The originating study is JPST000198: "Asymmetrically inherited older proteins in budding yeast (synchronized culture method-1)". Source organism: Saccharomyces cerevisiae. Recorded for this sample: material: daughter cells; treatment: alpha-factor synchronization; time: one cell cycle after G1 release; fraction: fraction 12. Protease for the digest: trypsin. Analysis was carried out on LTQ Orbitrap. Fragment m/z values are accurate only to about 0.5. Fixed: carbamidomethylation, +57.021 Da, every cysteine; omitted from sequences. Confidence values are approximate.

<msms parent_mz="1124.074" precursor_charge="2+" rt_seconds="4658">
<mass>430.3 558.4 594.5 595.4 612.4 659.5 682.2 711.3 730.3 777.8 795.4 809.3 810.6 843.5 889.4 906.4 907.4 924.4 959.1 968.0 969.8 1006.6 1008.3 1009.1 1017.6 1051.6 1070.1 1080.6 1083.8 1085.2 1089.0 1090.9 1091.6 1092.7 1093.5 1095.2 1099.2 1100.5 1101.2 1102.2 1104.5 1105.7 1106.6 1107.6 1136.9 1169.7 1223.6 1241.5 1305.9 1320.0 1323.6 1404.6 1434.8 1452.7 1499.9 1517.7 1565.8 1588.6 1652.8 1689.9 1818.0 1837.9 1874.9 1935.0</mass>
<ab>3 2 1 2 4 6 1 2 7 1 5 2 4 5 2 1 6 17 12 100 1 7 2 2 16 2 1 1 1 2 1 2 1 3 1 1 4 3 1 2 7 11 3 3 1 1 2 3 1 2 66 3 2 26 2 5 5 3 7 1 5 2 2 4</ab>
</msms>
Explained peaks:
| m/z | ion |
|---|---|
| 430.3 | y4 |
| 558.4 | y5 |
| 659.5 | y6 |
| 730.3 | y7 |
| 795.4 | b8 |
| 843.5 | y8 |
| 907.4 | b9-NH3 |
| 924.4 | b9 |
| 959.1 | y18-H2O^2 |
| 968.0 | y18^2 |
| 1006.6 | y9 |
| 1017.6 | y19^2 |
| 1241.5 | b12 |
| 1323.6 | y12 |
| 1404.6 | b13 |
| 1434.8 | y13-H2O |
| 1452.7 | y13 |
| 1517.7 | b14 |
| 1565.8 | y14 |
| 1652.8 | y15 |
| 1818.0 | b17 |
| 1874.9 | b18 |
| 1935.0 | y18 |
Top candidate: VNVPGQSIEPGYYIATQGPTR, 0.99
PTMs: none; Formula: C100H155N27O32; Share of listed intensity explained: 77%; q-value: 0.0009; Protein match: Tyrosine-protein phosphatase 1 (PTP1, P25044); Protein's organism: Saccharomyces cerevisiae; Stretches of unproven order: V1-N2, P4-Q6, P10-Y12, P19-R21